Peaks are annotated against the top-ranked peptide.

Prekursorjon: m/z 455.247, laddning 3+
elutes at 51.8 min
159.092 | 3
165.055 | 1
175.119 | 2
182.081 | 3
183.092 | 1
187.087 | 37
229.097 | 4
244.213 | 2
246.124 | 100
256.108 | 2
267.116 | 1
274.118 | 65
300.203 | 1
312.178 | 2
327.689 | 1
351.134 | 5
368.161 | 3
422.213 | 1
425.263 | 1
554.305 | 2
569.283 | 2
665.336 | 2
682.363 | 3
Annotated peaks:
* 175.119 = y1 +R
* 312.178 = y2 +H
* 425.263 = y3 +I
* 554.305 = y4 +E
* 422.213 = b4
* 569.283 = b5 +F
* 682.363 = b6 +I
* 665.336 = b6-NH3
Call: GLHNFIQEIHR, probability 0.90
Modifications: none
Explained intensity: 6%
Backbone bonds with an ion: 7 of 10
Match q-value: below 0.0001
Observed mass: 1362.719 Da

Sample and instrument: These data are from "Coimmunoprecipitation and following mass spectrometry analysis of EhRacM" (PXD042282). The biological material was derived from Entamoeba histolytica HM-1:IMSS. DSP crosslinking, anti-HA agarose immunoprecipitation, HA-peptide elution; SP3 cleanup, reduction/alkylation, on-bead trypsin digestion; nanoLC C18 reverse-phase, Orbitrap Fusion Lumos DDA with HCD; Mascot/Scaffold search. Conditions of this sample: strain: HM-1:IMSS; material: trophozoites; genotype: HA-EhRacM overexpression; treatment: DSP crosslinking; medium: BIS medium; extract: anti-HA co-immunoprecipitation eluate. Digest: trypsin. Spectra were acquired on Orbitrap Fusion Lumos.